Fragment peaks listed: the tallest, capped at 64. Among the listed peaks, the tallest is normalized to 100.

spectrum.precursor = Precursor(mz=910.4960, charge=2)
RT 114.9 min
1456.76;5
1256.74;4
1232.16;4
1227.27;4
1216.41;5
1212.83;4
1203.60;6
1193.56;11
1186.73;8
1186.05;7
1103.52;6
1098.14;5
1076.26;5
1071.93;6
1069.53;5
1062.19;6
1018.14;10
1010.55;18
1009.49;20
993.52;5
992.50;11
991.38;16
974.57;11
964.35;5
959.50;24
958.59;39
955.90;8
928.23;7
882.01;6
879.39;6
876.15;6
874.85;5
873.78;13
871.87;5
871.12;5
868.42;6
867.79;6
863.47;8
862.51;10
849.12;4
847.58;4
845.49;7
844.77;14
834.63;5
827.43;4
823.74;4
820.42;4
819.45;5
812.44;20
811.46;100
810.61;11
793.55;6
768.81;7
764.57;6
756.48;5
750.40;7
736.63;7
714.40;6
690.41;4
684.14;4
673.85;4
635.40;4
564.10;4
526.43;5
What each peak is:
| m/z | ion |
|---|---|
| 635.40 | b6 |
| 714.40 | y6 |
| 793.55 | y7-18 |
| 810.61 | y14^2 |
| 811.46 | y7 |
| 812.44 | y7 isotope |
| 845.49 | b8-17 |
| 862.51 | b8 |
| 958.59 | y8 |
| 959.50 | y8 isotope |
| 1009.49 | b9 |
| 1186.73 | b11-17 |
| 1203.60 | b11 |
| 1256.74 | y11 |
| 1456.76 | y13 |
Top candidate: SLYSLANLFPPELIDK
Conf.: 0.99
Competing matches: -
PTMs: none
Molecular formula: C86H134N18O25
Calculated monoisotopic mass: 1818.9768 Da
Mass error: +0.4 ppm
Bonds covered: 8 of 15
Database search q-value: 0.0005
Protein: Uncharacterized protein (mhp108, Q601U3)
Neutral mass: 1818.977 Da
Stretches of unproven order: S1-L2, S4-L5, N7-L8, E12-K16

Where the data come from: The study covers Mesomycoplasma hyopneumoniae 232 and Mycoplasma feriruminatoris. Conditions of this sample: strain: 232; material: cells; medium: Hayflick medium without glucose with 0.5% sodium pyruvate; time: 48 h growth. The proteins underwent trypsin digestion. Instrument: LTQ Orbitrap Velos, CID. MS2 resolution: low (0.5 m/z tolerance).